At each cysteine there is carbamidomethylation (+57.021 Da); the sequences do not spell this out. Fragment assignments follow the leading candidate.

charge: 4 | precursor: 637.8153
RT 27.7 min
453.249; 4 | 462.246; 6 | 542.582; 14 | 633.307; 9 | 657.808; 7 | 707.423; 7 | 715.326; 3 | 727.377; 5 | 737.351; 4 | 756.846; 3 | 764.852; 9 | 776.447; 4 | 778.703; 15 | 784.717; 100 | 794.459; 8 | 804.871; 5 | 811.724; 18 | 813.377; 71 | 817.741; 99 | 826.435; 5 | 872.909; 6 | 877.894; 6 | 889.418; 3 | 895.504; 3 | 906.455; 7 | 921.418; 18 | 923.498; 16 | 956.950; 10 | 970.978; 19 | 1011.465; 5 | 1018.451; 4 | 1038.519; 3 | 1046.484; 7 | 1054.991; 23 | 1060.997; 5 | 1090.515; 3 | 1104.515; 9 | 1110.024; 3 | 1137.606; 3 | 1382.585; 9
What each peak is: 737.351 = y6; 657.808 = y10^2; 715.326 = y11^2 +D; 764.852 = y12^2 +V; 813.377 = y13^2 +P; 542.582 = y13^3; 877.894 = y14^2 +E; 921.418 = y15^2 +S; 956.950 = y16^2 +A; 1054.991 = y18^2 +PV; 784.717 = y20^3 +SR; 817.741 = y21^3 +V; 707.423 = b7; 794.459 = b8 +S; 923.498 = b9 +E; 462.246 = b9^2; 906.455 = b16^2; 970.978 = b17^2 +E; 1011.465 = y8-H2O; 804.871 = y13-NH3^2; 1046.484 = y18-NH3^2; 776.447 = b8-H2O; 453.249 = b9-H2O^2; 895.504 = a9; 633.307 = p-H2O^4
Best hit: PVSRPVASEPVDREYEEYNSPK (0.99)
PTMs: none; Chemical formula: C111H170N30O39; Theoretical neutral mass: 2547.2241 Da; Mass error: +3.1 ppm; Matched intensity: 84%; Measured neutral mass: 2547.232 Da

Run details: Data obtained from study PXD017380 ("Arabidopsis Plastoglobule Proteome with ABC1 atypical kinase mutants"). This one is from Arabidopsis thaliana. Sample conditions: strain: Col-0; time: 2.5 weeks growth; medium: soil, 16 hour photoperiod. Proteolysis was carried out with trypsin. The experiment used Q Exactive as its mass spectrometer.